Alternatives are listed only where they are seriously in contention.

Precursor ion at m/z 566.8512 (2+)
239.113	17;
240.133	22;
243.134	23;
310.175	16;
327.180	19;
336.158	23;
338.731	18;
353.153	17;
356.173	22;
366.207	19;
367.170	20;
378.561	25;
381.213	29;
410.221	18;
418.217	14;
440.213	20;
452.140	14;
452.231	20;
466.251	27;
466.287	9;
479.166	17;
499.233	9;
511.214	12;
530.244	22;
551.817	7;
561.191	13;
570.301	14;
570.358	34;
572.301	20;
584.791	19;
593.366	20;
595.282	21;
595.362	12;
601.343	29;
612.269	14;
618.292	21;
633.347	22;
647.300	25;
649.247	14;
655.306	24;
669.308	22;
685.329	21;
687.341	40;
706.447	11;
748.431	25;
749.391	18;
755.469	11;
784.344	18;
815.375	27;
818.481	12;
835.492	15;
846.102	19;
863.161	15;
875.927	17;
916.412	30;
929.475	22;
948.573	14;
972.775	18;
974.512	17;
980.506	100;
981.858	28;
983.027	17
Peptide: ALLELLVAYK 0.90
Modified residues: none | Molecular formula: C55H93N11O14 | Calculated mass: 1131.6903 Da | Share of listed intensity explained: 8% | Cleavages seen: 6 of 9 | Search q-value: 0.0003 | Measured neutral mass: 1131.688 Da | Stretches of unproven order: A1-L2, L6-V7, Y9-K10
Annotated peaks: 310.18 is y2, 381.21 is y3, 593.37 is y5, 706.45 is y6, 835.49 is y7, 948.57 is y8

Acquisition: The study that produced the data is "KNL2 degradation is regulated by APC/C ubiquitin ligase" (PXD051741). Source organism: Arabidopsis thaliana. Recorded for this sample: extract: IgG bead affinity purification, in-gel tryptic digest. Enzymatic digestion was performed using trypsin. Instrument of acquisition: maXis.